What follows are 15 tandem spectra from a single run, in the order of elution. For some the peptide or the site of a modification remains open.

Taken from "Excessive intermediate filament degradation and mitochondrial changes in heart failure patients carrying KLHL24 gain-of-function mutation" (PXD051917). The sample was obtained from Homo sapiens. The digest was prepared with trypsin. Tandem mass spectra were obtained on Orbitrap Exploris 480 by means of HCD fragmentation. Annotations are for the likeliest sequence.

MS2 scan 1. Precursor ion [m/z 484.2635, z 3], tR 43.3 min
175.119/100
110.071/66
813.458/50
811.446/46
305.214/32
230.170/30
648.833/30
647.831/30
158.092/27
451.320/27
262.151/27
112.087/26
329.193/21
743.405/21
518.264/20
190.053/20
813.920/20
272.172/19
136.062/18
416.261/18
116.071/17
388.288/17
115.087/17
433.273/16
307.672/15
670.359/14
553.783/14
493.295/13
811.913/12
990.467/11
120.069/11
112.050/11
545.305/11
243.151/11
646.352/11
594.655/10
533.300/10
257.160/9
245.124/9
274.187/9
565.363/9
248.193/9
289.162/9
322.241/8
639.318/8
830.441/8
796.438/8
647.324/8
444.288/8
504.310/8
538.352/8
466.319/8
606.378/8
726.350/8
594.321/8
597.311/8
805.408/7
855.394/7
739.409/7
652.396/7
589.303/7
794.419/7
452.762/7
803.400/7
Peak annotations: 175.119 = y1 +R, 274.187 = y2 +V, 416.261 = y4 +AA, 545.305 = y5 +E, 646.352 = y6 +T, 743.405 = y7 +P, 830.441 = y8 +S, 990.467 = y9 +C[+57.0215], 518.264 = b6²⁺, 553.783 = b7²⁺ +A, 589.303 = b8²⁺ +A, 158.092 = y1-NH3, 257.160 = y2-NH3, 112.087 = imm. R-NH3, 305.214 = intact tag
Shortlist: {"[+304.2071]-RC[+57.0215]SPTEAAVR": "near certain, 99%"}
Cleavages seen: 9 of 9

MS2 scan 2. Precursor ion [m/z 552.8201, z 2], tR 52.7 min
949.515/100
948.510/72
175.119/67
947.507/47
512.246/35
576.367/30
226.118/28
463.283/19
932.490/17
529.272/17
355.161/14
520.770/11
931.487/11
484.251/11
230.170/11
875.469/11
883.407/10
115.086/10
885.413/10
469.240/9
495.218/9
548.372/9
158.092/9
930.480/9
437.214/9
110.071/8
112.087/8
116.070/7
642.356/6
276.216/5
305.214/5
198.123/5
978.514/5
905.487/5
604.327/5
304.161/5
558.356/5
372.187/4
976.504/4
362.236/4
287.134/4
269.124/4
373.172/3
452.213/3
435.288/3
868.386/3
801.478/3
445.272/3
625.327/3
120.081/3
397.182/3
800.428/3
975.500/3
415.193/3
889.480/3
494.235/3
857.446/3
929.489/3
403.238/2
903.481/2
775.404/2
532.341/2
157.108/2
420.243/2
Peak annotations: 175.119 = y1 +R, 304.161 = y2 +E, 529.272 = y4 +PQ, 642.356 = y5 +L, 362.236 = b1 +[+304.2071]-G, 463.283 = b2 +T, 576.367 = b3 +L, 801.478 = b5 +PQ, 157.108 = y1-H2O, 158.092 = y1-NH3, 287.134 = y2-NH3, 415.193 = y3-NH3, 512.246 = y4-NH3, 625.327 = y5-NH3, 445.272 = b2-H2O, 558.356 = b3-H2O, 435.288 = a2, 548.372 = a3, 355.161 = internal PQE, 112.087 = imm. R-NH3, 305.214 = intact tag
Shortlist: {"[+304.2071]-GTLPQER": "near certain, 99%"}
Cleavages seen: 5 of 6

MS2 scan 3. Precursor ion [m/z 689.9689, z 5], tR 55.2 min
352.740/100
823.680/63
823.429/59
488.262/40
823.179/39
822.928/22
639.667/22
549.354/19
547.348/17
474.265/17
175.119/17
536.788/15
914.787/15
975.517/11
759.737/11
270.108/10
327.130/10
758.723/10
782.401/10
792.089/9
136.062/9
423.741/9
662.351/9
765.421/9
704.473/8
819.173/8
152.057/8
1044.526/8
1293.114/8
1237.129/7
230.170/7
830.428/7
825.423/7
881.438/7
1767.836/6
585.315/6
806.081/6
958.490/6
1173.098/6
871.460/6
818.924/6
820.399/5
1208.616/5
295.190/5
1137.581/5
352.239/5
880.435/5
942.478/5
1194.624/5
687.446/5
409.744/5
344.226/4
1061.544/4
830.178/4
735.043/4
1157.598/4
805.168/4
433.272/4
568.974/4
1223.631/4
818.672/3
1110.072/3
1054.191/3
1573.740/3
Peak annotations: 175.119 = y1 +R, 704.473 = y3 +PK[+304.2071], 352.740 = y3²⁺, 765.421 = y13²⁺, 822.928 = y14²⁺ +D, 871.460 = y15²⁺ +P, 759.737 = y20³⁺, 792.089 = y21³⁺ +P, 433.272 = b1 +[+304.2071]-Q, 295.190 = b2²⁺ +R, 423.741 = b4²⁺ +QE, 975.517 = b5 +E, 488.262 = b5²⁺, 536.788 = b6²⁺ +P, 585.315 = b7²⁺ +P, 662.351 = b9²⁺ +PG, 568.974 = b12³⁺ +PQR, 639.667 = b14³⁺ +PD, 735.043 = b17³⁺ +QSA, 1137.581 = b18²⁺ +A, 758.723 = b18³⁺, 1173.098 = b19²⁺ +A, 782.401 = b19³⁺, 1208.616 = b20²⁺ +A, 806.081 = b20³⁺, 1237.129 = b21²⁺ +G, 914.787 = b24³⁺ +PGD, 687.446 = y3-NH3, 344.226 = y3-NH3²⁺, 958.490 = b5-NH3, 270.108 = internal PGD, 327.130 = internal GPGD
Shortlist: {"[+304.2071]-QRQEEPPPGPQRPDQSAAAAGPGDPK[+304.2071]R": "near certain, 99%"}
Cleavages seen: 17 of 26

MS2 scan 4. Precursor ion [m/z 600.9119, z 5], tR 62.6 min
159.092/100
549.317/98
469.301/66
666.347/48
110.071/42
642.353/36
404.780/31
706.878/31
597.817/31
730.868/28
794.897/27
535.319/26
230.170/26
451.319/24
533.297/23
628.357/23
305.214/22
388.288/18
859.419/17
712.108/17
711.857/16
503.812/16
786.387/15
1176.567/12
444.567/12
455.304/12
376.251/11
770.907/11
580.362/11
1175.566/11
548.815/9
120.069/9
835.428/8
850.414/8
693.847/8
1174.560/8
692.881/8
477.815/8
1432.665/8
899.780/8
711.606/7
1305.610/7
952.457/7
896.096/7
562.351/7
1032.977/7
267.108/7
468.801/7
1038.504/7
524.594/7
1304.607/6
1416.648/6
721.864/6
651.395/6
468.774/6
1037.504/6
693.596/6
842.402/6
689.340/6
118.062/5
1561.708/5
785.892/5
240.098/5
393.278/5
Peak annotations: 451.319 = y1 +K[+304.2071], 580.362 = y2 +E, 651.395 = y3 +A, 468.774 = y5²⁺ +RE, 533.297 = y6²⁺ +E, 597.817 = y7²⁺ +E, 666.347 = y8²⁺ +H, 444.567 = y8³⁺, 730.868 = y9²⁺ +E, 794.897 = y10²⁺ +Q, 859.419 = y11²⁺ +E, 952.457 = y12²⁺ +W, 376.251 = b1 +[+304.2071]-A, 404.780 = b2²⁺ +K[+304.2071], 469.301 = b3²⁺ +E, 549.317 = b4²⁺ +C[+57.0215], 642.353 = b5²⁺ +W, 706.878 = b6²⁺ +E, 770.907 = b7²⁺ +Q, 835.428 = b8²⁺ +E, 1175.566 = b13²⁺, 562.351 = y2-H2O, 721.864 = y9-H2O²⁺, 785.892 = y10-H2O²⁺, 786.387 = y10-NH3²⁺, 850.414 = y11-H2O²⁺, 267.108 = internal EH, 110.071 = imm. H, 159.092 = imm. W, 305.214 = intact tag
Shortlist: {"[+304.2071]-AK[+304.2071]EC[+57.0215]WEQEHEEREAEK[+304.2071]": "near certain, 99%"}
Cleavages seen: 14 of 15

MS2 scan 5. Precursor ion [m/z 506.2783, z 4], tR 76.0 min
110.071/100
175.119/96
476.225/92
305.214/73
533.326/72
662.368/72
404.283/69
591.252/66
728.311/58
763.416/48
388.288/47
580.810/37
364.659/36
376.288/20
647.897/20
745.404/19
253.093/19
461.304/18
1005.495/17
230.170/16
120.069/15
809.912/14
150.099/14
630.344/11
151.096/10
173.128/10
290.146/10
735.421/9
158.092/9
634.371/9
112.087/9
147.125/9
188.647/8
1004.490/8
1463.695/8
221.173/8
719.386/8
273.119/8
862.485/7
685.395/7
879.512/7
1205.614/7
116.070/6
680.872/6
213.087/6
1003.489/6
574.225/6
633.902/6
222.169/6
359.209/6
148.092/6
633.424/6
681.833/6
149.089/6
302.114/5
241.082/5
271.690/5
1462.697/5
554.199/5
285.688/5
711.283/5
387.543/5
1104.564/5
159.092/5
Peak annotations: 175.119 = y1 +R, 290.146 = y2 +D, 476.225 = y3 +W, 591.252 = y4 +D, 728.311 = y5 +H, 364.659 = y5²⁺, 580.810 = y6²⁺ +K[+304.2071], 387.543 = y6³⁺, 630.344 = y7²⁺ +V, 680.872 = y8²⁺ +T, 809.912 = y10²⁺ +EE, 404.283 = b1 +[+304.2071]-V, 533.326 = b2 +E, 662.368 = b3 +E, 763.416 = b4 +T, 862.485 = b5 +V, 647.897 = b6²⁺ +K[+304.2071], 158.092 = y1-NH3, 273.119 = y2-NH3, 574.225 = y4-NH3, 711.283 = y5-NH3, 376.288 = a1, 634.371 = a3, 735.421 = a4, 253.093 = internal HD, 302.114 = internal DW, 554.199 = internal HDWD, 633.424 = internal TVK[+304.2071], 685.395 = internal K[+304.2071]HD, 110.071 = imm. H, 112.087 = imm. R-NH3, 159.092 = imm. W, 305.214 = intact tag
Shortlist: {"[+304.2071]-VEETVK[+304.2071]HDWDR": "near certain, 99%"}
Cleavages seen: 10 of 10

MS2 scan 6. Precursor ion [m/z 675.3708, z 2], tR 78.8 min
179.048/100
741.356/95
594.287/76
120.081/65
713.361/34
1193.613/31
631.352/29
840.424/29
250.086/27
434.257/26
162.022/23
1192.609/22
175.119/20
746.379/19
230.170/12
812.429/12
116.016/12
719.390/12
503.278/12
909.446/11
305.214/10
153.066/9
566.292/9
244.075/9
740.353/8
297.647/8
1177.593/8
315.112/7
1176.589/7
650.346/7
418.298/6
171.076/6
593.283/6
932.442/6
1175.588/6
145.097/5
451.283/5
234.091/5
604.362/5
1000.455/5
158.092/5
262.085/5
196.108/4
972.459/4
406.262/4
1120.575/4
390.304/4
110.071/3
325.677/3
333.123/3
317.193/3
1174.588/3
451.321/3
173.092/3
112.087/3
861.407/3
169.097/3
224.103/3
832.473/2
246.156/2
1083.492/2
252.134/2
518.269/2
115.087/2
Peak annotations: 175.119 = y1 +R, 246.156 = y2 +A, 317.193 = y3 +A, 518.269 = y5 +SN, 631.352 = y6 +L, 746.379 = y7 +D, 861.407 = y8 +D, 932.442 = y9 +A, 418.298 = b1 +[+304.2071]-L, 604.362 = b3 +AD, 719.390 = b4 +D, 832.473 = b5 +L, 158.092 = y1-NH3, 390.304 = a1, 112.087 = imm. R-NH3, 305.214 = intact tag
Shortlist: {"[+304.2071]-LADDLSNAAR": "very likely, 90%"}
Cleavages seen: 8 of 9

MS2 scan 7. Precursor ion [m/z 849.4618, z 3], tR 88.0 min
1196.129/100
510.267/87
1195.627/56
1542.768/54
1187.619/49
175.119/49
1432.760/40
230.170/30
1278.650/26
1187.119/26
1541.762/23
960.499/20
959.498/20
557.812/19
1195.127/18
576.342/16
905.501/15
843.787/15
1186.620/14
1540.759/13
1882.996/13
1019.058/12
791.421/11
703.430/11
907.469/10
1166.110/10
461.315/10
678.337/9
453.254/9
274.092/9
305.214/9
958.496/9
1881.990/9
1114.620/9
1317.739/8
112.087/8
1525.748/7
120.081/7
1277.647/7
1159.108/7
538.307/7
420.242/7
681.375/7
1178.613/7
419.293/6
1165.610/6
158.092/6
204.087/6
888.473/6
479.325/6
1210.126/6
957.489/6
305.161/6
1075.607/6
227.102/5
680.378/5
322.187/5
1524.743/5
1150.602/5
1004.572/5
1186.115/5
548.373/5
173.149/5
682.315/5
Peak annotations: 175.119 = y1 +R, 322.187 = y2 +F, 510.267 = y4 +ST, 682.315 = y6 +GD, 1114.620 = y7 +K[+304.2071], 557.812 = y7²⁺, 461.315 = b1 +[+304.2071]-R, 576.342 = b2 +D, 905.501 = b5 +TVE, 453.254 = b5²⁺, 1004.572 = b6 +V, 1075.607 = b7 +A, 538.307 = b7²⁺, 1317.739 = b9 +LE, 1432.760 = b10 +D, 1019.058 = b13²⁺ +K[+304.2071]GD, 158.092 = y1-NH3, 305.161 = y2-NH3, 888.473 = b5-NH3, 843.787 = prec-NH3³⁺, 112.087 = imm. R-NH3, 120.081 = imm. F, 305.214 = intact tag
Shortlist: {"[+304.2071]-RDTVEVALEDK[+304.2071]GDSTFR": "near certain, 99%"}
Cleavages seen: 11 of 16

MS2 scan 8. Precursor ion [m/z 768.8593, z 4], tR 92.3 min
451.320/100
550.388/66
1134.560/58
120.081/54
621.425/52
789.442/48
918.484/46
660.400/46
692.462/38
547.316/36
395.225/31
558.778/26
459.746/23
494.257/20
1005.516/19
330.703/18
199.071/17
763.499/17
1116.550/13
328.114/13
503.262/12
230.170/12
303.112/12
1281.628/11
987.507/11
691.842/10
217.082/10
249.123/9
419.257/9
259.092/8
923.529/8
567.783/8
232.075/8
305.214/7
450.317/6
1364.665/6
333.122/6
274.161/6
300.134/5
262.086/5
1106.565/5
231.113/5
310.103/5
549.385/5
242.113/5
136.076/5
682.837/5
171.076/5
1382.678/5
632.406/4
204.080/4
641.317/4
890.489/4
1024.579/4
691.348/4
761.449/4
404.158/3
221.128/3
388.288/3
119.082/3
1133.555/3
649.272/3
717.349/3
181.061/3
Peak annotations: 649.272 = y5, 136.076 = imm. Y, 305.214 = intact tag
Shortlist: {"[+304.2071]-C[+57.0215]ELQIHGLSVADTGEYSC[+57.0215]VC[+57.0215]GQER": "toss-up, 60%"}
Looks chimeric with: [+304.2071]-NQLEESEFTC[+57.0215]AAAVK[+304.2071]/3 at m/z 769.07, with 451.320 = y1, 547.316 = b2, 550.388 = y2, 621.425 = y3, 660.400 = b3, 692.462 = y4, 763.499 = y5, 789.442 = b4, 918.484 = b5, 923.529 = y6, 1005.516 = b6, 1024.579 = y7, 1134.560 = b7, 1281.628 = b8, 1382.678 = b9

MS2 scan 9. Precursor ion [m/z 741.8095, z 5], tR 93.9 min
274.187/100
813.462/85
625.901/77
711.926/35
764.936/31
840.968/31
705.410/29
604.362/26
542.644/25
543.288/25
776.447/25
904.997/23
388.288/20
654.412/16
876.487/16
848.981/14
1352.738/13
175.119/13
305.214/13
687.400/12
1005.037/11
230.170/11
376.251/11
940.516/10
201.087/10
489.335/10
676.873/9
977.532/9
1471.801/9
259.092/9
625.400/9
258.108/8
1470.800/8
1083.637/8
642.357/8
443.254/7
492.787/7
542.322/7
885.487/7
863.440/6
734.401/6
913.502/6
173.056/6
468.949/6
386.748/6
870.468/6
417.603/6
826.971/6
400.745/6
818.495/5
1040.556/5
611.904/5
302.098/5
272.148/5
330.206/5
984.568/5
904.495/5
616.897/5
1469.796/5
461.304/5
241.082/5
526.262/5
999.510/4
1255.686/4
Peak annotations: 175.119 = y1 +R, 274.187 = y2 +V, 543.288 = y5 +PGD, 272.148 = y5²⁺, 642.357 = y6 +V, 870.468 = y8 +EV, 999.510 = y9 +E, 764.936 = y11²⁺ +PK[+304.2071], 813.462 = y12²⁺ +P, 542.644 = y12³⁺, 848.981 = y13²⁺ +A, 913.502 = y14²⁺ +E, 977.532 = y16²⁺ +GA, 376.251 = b1 +[+304.2071]-A, 489.335 = b2 +L, 604.362 = b3 +D, 705.410 = b4 +T, 818.495 = b5 +L, 625.901 = b6²⁺ +K[+304.2071], 654.412 = b7²⁺ +G, 711.926 = b8²⁺ +D, 776.447 = b9²⁺ +E, 840.968 = b10²⁺ +E, 876.487 = b11²⁺ +A, 904.997 = b12²⁺ +G, 940.516 = b13²⁺ +A, 1005.037 = b14²⁺ +E, 1040.556 = b15²⁺ +A, 526.262 = y5-NH3, 904.495 = y14-H2O²⁺, 687.400 = b4-H2O, 616.897 = b6-H2O²⁺, 173.056 = internal GD, 201.087 = internal EA, 241.082 = internal EE-H2O, 258.108 = internal EAG, 259.092 = internal EE, 302.098 = internal GDE, 734.401 = internal K[+304.2071]GDE, 984.568 = internal PPK[+304.2071]EEV, 305.214 = intact tag
Shortlist: {"[+304.2071]-ALDTLK[+304.2071]GDEEAGAEAPPK[+304.2071]EEVVPGDVR": "near certain, 99%"}
Cleavages seen: 22 of 26

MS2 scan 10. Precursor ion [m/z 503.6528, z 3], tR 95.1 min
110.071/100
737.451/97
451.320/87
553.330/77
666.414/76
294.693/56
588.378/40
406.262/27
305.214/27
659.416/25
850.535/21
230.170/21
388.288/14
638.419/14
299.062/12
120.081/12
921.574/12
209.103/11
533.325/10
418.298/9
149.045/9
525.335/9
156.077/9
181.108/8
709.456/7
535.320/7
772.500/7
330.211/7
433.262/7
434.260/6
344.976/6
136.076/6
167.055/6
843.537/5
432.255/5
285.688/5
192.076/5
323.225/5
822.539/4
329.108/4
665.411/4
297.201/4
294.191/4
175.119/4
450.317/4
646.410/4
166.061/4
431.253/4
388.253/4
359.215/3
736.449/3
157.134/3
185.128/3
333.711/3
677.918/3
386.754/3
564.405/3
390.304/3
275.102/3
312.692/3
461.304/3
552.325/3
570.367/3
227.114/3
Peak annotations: 451.320 = y1 +K[+304.2071], 588.378 = y2 +H, 294.693 = y2²⁺, 659.416 = y3 +A, 330.211 = y3²⁺, 772.500 = y4 +L, 386.754 = y4²⁺, 843.537 = y5 +A, 406.262 = b1 +[+304.2071]-T, 553.330 = b2 +F, 666.414 = b3 +L, 737.451 = b4 +A, 850.535 = b5 +L, 921.574 = b6 +A, 570.367 = y2-H2O, 535.320 = b2-H2O, 525.335 = a2, 638.419 = a3, 709.456 = a4, 822.539 = a5, 157.134 = internal LA-CO, 181.108 = internal AH-CO, 185.128 = internal LA, 209.103 = internal AH, 110.071 = imm. H, 120.081 = imm. F, 305.214 = intact tag
Shortlist: {"[+304.2071]-TFLALAHK[+304.2071]": "near certain, 99%"}
Cleavages seen: 7 of 7

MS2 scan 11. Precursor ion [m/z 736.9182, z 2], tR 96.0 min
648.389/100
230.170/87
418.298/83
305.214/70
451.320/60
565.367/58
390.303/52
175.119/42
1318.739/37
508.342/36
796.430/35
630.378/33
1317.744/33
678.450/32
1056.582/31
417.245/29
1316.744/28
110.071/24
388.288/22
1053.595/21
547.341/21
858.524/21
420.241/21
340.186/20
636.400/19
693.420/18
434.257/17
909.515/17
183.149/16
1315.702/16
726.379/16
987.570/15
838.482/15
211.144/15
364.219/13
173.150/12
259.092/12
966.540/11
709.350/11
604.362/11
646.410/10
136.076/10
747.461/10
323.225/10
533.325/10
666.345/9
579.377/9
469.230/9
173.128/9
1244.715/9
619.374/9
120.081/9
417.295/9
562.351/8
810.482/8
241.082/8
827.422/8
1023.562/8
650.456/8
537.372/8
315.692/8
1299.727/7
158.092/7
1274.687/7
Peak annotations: 175.119 = y1 +R, 417.245 = y3 +LE, 726.379 = y6 +PPD, 827.422 = y7 +T, 1053.595 = y9 +IL, 420.241 = b1 +[+304.2071]-D, 533.325 = b2 +I, 646.410 = b3 +L, 747.461 = b4 +T, 1056.582 = b7 +PPD, 158.092 = y1-NH3, 709.350 = y6-NH3, 305.214 = intact tag
Shortlist: {"[+304.2071]-DILTPPDLER": "very likely, 90%"}
Cleavages seen: 6 of 9
Looks chimeric with: [+304.2071]-IFLC[+57.0215]QGK[+304.2071]/2 at m/z 737.44, with 451.320 = y1, 508.342 = y2, 565.367 = b2, 636.400 = y3, 678.450 = b3, 796.430 = y4, 838.482 = b4, 909.515 = y5, 966.540 = b5, 1023.562 = b6

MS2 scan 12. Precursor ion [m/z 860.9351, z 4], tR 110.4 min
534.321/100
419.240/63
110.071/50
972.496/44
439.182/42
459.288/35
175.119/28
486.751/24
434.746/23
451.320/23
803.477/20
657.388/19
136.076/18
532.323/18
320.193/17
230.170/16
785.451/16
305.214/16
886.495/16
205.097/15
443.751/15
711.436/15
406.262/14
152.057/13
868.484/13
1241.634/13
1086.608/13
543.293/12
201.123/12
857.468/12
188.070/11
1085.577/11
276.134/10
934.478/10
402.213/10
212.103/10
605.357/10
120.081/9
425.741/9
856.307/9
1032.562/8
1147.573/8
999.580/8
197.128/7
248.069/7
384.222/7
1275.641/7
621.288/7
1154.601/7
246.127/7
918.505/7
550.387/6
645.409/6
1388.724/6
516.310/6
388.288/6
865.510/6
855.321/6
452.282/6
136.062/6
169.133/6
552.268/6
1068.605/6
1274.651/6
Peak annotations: 175.119 = y1 +R, 419.240 = y3 +PF, 532.323 = y4 +I, 645.409 = y5 +I, 803.477 = y7 +GT, 1274.651 = y11, 459.288 = b2 +[+304.2071]-PG, 657.388 = b4 +PT, 785.451 = b5 +Q, 886.495 = b6 +T, 999.580 = b7 +L, 1086.608 = b8 +S, 402.213 = y3-NH3, 868.484 = b6-H2O, 1068.605 = b8-H2O, 120.081 = imm. F, 305.214 = intact tag
Shortlist: {"[+304.2071]-PGPTQTLSPNGENNNDIIQDNNGTIIPFR": "very likely, 90%"}
Cleavages seen: 12 of 28

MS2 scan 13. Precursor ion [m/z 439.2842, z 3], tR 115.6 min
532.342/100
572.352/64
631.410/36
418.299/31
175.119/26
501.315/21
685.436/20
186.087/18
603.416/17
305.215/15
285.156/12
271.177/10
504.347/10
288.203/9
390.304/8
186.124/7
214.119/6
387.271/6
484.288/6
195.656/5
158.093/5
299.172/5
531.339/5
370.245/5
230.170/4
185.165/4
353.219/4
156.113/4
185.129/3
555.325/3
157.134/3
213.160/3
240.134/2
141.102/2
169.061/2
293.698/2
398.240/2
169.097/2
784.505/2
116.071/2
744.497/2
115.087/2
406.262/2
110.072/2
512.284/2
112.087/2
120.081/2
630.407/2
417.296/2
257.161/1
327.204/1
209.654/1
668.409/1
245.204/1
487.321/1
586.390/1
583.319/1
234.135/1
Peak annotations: 175.119 = y1 +R, 288.203 = y2 +I, 387.271 = y3 +V, 501.315 = y4 +N, 572.352 = y5 +A, 685.436 = y6 +L, 784.505 = y7 +V, 418.299 = b1 +[+304.2071]-L, 532.342 = b2 +N, 631.410 = b3 +V, 744.497 = b4 +L, 158.093 = y1-NH3, 271.177 = y2-NH3, 370.245 = y3-NH3, 484.288 = y4-NH3, 555.325 = y5-NH3, 668.409 = y6-NH3, 390.304 = a1, 504.347 = a2, 603.416 = a3, 157.134 = internal LA-CO, 185.129 = internal LA, 185.165 = internal VL-CO, 186.087 = internal AN, 186.124 = internal NV-CO, 213.160 = internal VL, 214.119 = internal NV, 285.156 = internal ANV, 299.172 = internal LAN, 327.204 = internal NVL, 398.240 = internal NVLA, 112.087 = imm. R-NH3, 305.215 = intact tag
Shortlist: {"[+304.2071]-LNVLANVIR": "near certain, 99%"}
Cleavages seen: 8 of 8

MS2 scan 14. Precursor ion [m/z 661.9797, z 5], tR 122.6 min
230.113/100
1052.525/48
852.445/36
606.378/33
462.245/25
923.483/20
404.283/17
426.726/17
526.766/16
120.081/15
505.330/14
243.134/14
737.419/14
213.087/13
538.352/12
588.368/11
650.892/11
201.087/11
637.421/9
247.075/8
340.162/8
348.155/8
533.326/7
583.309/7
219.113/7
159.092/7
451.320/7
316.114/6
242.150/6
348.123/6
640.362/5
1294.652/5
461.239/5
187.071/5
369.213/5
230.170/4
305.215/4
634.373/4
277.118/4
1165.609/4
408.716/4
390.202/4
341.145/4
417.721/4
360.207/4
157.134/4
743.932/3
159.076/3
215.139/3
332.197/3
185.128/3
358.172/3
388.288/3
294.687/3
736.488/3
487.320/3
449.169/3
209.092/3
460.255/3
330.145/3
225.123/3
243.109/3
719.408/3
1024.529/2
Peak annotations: 451.320 = y1 +K[+304.2071], 538.352 = y2 +S, 637.421 = y3 +V, 736.488 = y4 +V, 640.362 = b3 +[+304.2071]-YTA, 650.892 = b6²⁺ +LDK[+304.2071], 743.932 = b7²⁺ +W, 159.092 = imm. W, 305.215 = intact tag
Shortlist: {"[+304.2071]-YTALDK[+304.2071]WTNQLNSLNQAVVSK[+304.2071]": "very likely, 90%"}
Cleavages seen: 7 of 20

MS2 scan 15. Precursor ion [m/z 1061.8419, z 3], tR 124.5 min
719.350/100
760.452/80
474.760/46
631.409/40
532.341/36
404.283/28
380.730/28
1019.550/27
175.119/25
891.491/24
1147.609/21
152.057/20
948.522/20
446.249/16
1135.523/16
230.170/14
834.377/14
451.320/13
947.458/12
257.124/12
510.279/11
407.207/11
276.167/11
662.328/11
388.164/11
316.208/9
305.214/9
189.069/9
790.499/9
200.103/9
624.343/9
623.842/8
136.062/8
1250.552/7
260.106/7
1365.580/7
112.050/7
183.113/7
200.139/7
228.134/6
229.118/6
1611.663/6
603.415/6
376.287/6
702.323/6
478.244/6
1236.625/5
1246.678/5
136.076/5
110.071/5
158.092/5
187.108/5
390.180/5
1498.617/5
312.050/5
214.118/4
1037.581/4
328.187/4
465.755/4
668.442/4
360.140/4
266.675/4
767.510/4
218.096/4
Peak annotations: 175.119 = y1 +R, 276.167 = y2 +T, 407.207 = y3 +M, 478.244 = y4 +A, 662.328 = y6 +PS, 719.350 = y7 +G, 834.377 = y8 +D, 947.458 = y9 +L, 1135.523 = y11 +GM, 1250.552 = y12 +D, 1365.580 = y13 +D, 404.283 = b1 +[+304.2071]-V, 532.341 = b2 +Q, 631.409 = b3 +V, 760.452 = b4 +E, 891.491 = b5 +M, 948.522 = b6 +G, 1019.550 = b7 +A, 1147.609 = b8 +Q, 1246.678 = b9 +V, 158.092 = y1-NH3, 390.180 = y3-NH3, 702.323 = y7-NH3, 376.287 = a1, 603.415 = a3, 189.069 = internal MG, 200.103 = internal AQ, 200.139 = internal QV-CO, 214.118 = internal VN, 228.134 = internal QV, 229.118 = internal VE, 257.124 = internal GAQ, 260.106 = internal MGA, 328.187 = internal VLD, 388.164 = internal MGAQ, 305.214 = intact tag
Shortlist: {"[+304.2071]-VQVEMGAQVLDVNMDDGMLDGPSAMTR": "near certain, 99%"}
Cleavages seen: 20 of 26